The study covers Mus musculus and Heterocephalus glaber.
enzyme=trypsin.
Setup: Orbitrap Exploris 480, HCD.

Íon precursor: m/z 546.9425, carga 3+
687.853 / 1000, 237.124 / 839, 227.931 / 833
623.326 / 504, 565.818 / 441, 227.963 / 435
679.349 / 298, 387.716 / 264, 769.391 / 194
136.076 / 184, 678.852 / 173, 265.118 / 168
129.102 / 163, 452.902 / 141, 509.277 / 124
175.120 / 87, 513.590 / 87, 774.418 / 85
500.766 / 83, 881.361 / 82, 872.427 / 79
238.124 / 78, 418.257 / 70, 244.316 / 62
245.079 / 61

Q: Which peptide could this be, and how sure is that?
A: TYEDIKDNLESRR, probability 99%

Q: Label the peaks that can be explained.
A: 687.853 y(11)^2+, 237.124 a(2), 623.326 y(10)^2+, 565.818 y(9)^2+, 679.349 y(11)-NH3^2+, 387.716 y(6)^2+, 769.391 y(12)^2+, 136.076 imm Y, 678.852 y(11)-H2O^2+, 265.118 b(2), 509.277 y(8)^2+, 175.120 y(1), 774.418 y(6), 500.766 y(8)-NH3^2+, 872.427 y(7)-NH3, 418.257 y(3), 245.079 ED internal